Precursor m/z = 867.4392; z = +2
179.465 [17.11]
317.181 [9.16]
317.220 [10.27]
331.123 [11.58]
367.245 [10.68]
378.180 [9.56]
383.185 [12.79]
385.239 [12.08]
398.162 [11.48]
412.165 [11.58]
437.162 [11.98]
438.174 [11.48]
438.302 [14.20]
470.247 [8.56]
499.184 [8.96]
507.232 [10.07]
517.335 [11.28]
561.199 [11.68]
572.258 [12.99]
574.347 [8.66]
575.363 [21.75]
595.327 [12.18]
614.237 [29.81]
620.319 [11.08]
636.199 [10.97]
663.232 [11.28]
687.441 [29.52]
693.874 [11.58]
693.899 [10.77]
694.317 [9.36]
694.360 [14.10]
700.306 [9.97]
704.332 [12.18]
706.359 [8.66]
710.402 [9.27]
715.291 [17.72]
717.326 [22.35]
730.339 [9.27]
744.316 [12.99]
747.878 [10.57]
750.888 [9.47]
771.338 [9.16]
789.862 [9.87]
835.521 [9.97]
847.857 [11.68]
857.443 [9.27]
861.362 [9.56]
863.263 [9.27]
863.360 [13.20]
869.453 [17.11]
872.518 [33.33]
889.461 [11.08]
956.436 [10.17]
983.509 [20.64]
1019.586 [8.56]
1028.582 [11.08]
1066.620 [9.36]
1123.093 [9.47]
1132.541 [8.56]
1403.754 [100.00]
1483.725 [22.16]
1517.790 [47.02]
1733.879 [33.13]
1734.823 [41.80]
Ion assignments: y3 +LGK = 317.22, y5 +SL = 517.34, y6 +G = 574.35, y7 +L = 687.44, y9 +GQ = 872.52, y10 +F = 1019.59, y14 = 1403.75, y15 +N = 1517.79, b3 +TDN = 331.12, b6 +PDA = 614.24, b7 +T = 715.29, y14-NH3²⁺ = 693.87, y15-NH3²⁺ = 750.89
Sequence: TDNPDATFGQLGSLLGK
Probability: 0.99
Theoretical neutral mass: 1732.8632 Da | Precursor mass error: +0.4 ppm | Bonds covered: 9 of 16 | From protein: Non-histone chromosomal protein 6 (nhp6, P87057) | Residues: 36-52 | Precursor neutral mass: 1732.864 Da

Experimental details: The sample analysed here came from Schizosaccharomyces pombe 927. Experimental condition: material: mitochondria; extract: anti-cMyc immunoprecipitate. The proteins were cleaved with trypsin. The spectra were recorded on timsTOF Pro.